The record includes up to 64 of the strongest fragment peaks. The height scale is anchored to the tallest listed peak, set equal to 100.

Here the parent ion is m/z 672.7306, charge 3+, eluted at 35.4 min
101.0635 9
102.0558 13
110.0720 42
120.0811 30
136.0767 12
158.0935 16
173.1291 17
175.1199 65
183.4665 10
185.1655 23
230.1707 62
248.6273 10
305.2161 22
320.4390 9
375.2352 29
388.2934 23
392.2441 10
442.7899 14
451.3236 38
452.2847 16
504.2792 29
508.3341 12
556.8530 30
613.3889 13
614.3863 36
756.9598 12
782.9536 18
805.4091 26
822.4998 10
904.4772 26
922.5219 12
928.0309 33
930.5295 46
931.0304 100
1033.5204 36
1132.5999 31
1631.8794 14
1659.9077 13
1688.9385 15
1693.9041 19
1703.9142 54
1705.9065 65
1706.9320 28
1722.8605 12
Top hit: (tmtpro)-FK(tmtpro)VEVATEETVR - firm
Modifications: a TMTpro tag on the N-terminus and a TMTpro tag on K2
Calculated mass: 2015.1548 Da
Cleavages seen: 8 of 11
Protein's organism: Mus musculus
Observed mass: 2015.170 Da
What each peak is: imm. E = 102.0558; imm. F = 120.0811; y1-NH3 = 158.0935; y1 = 175.1199; tag ion = 305.2161; y3 = 375.2352; b1 = 452.2847; y4 = 504.2792; b4^2+ = 556.8530; b8^2+ = 756.9598; y11^2+ = 782.9536; y7 = 805.4091; y8 = 904.4772; y9 = 1033.5204; y10 = 1132.5999

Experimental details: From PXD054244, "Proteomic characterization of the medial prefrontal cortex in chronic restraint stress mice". The sample derives from Mus musculus. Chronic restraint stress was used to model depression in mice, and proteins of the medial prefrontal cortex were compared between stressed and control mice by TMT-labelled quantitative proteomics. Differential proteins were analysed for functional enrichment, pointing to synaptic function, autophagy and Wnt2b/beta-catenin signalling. Conditions of this sample: material: medial prefrontal cortex. Proteolytic enzyme: trypsin. Source instrument: Orbitrap Fusion Lumos.